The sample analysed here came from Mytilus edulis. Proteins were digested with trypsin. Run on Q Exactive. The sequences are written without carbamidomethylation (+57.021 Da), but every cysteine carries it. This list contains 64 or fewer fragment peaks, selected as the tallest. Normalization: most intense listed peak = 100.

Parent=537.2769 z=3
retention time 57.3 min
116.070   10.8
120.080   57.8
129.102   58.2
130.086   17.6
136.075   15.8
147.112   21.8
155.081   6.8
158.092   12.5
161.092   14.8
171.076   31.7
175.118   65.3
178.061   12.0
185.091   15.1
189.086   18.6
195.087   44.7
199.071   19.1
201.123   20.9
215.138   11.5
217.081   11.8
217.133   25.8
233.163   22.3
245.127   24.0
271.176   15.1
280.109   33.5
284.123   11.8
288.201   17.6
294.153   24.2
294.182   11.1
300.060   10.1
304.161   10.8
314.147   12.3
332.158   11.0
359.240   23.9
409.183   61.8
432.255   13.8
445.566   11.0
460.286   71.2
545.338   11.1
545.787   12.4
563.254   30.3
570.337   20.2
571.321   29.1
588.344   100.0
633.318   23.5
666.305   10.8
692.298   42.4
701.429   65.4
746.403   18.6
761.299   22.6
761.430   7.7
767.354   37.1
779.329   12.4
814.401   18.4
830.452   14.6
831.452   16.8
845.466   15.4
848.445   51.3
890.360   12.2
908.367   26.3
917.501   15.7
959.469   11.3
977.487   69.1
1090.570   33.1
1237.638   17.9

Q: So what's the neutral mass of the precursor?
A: The neutral mass is 1608.809 Da, from (m/z − 1.00728) × 3.

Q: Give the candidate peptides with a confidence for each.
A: TSSPFIESSEIKER
Confidence: 0.90

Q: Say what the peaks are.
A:
mz,ion
120.080,imm F
158.092,y1-NH3
161.092,a2
171.076,b2-H2O
175.118,y1
189.086,b2
304.161,y2
314.147,internal SPF-H2O
332.158,internal SPF
432.255,y3
445.566,y11(3+)
545.338,y4
545.787,y9(2+)
633.318,b6
848.445,y7
959.469,y8-H2O
977.487,y8
1090.570,y9
1237.638,y10